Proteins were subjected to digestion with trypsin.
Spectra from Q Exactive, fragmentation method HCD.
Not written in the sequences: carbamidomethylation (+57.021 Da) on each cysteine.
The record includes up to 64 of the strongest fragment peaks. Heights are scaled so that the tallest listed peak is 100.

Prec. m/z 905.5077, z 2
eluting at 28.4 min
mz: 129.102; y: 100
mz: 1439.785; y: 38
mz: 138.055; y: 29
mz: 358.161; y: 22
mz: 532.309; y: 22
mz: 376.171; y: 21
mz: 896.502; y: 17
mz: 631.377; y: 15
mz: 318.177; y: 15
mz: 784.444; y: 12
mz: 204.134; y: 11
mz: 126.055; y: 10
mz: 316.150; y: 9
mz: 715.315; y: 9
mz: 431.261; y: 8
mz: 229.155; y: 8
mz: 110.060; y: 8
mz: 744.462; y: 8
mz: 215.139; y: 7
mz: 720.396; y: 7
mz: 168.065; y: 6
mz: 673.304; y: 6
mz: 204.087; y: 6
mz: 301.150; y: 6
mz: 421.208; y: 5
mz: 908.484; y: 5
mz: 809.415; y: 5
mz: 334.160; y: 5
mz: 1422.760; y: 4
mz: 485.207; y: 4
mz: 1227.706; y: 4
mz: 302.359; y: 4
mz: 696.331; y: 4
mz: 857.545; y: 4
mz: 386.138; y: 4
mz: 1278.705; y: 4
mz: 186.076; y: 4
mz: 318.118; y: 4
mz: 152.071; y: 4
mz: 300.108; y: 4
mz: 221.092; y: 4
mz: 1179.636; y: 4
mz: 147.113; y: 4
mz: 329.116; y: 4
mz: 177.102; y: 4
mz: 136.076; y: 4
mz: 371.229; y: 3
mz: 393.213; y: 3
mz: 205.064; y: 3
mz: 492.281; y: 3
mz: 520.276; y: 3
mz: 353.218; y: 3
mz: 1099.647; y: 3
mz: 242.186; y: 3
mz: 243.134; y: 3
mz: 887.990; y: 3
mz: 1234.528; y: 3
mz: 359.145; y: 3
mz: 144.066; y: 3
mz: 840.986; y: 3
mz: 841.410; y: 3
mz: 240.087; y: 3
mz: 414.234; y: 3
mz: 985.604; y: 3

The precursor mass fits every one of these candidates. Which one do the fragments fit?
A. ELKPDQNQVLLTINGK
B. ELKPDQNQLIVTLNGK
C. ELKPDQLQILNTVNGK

Answer: B

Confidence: 0.99
Fragment annotation:
129.10	y1-H2O
1439.79	y13
532.31	y5
896.50	prec-H2O(2+)
631.38	y6
318.18	y3
784.44	y14(2+)
204.13	y2
431.26	y4
744.46	y7
215.14	a2
720.40	y13(2+)
301.15	y3-NH3
1422.76	y13-NH3
1227.71	y11
696.33	int. PDQNQL
857.55	y8
1278.71	b11
1179.64	b10
147.11	y1
371.23	b3
353.22	b3-H2O
1099.65	y10
243.13	b2
840.99	y15(2+)
414.23	y4-NH3
985.60	y9